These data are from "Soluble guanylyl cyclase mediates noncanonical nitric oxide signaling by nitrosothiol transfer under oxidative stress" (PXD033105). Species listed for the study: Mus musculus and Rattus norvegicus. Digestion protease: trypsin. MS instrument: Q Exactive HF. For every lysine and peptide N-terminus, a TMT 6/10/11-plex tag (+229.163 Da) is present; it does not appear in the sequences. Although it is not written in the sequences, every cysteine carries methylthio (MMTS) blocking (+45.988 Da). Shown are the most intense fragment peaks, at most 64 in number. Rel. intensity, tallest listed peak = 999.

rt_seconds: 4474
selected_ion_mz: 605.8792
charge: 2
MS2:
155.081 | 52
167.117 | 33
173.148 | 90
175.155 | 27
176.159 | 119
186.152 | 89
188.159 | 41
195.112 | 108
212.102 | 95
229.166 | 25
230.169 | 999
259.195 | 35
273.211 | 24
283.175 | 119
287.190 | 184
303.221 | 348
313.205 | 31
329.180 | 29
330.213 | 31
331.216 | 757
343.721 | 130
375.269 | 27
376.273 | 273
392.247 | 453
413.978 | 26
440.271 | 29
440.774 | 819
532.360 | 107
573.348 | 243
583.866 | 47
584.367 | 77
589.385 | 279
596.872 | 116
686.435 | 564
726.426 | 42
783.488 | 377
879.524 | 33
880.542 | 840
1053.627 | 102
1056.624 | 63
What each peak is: 230.169: whole tag; 880.542: y7; 440.774: y7(2+); 331.216: b1; 686.435: y5; 392.247: y6(2+); 783.488: y6; 303.221: a1; 589.385: y4; 376.273: y1; 343.721: y5(2+); 596.872: p-H2O(2+); 195.112: int(PP); 532.360: y3; 212.102: int(PGG); 155.081: int(PG); 167.117: int(PP-CO)
Ranked matches:
* TPPPGGVK - very strong, 99%
Molecular formula: C50[13C]8H97N11[15N]2O14
Theoretical neutral mass: 1209.7487 Da
Precursor mass error: -4.0 ppm
Bonds covered: 6 of 7
Protein match: Secretory carrier-associated membrane protein 1 (Scamp1, P56603)
Location: 45-52